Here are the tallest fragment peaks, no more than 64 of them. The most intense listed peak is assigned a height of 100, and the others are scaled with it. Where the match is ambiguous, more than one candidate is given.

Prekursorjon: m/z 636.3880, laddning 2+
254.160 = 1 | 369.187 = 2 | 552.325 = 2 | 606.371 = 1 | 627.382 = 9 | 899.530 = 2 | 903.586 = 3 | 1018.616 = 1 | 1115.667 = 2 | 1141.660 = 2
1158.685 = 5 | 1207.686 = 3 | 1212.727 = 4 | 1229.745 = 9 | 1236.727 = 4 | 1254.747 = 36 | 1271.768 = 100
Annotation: 903.586 [y7]; 1018.616 [y8]; 1115.667 [y9]; 254.160 [b2]; 369.187 [b3]; 627.382 [precursor-H2O++]; 1271.768 [precursor]
Proposed peptides: {"RPDKRFRLAL": "probable"}
Modifications: none
Molecular formula: C57H98N20O13
Error: -0.6 ppm
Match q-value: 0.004
Taxon: Homo sapiens

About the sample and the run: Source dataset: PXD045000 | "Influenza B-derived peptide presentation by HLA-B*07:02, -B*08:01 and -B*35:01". The analysed material came from Homo sapiens. Recorded for this sample: strain: C1R.B*07:02; material: B-lymphoblastoid cells; genotype: transfected with HLA-B*07:02; treatment: uninfected; extract: HLA class I peptides immunopurified with W6/32 antibody; fraction: pool 1. Prep note: protease digestion skipped. Note that the instrument was Q Exactive.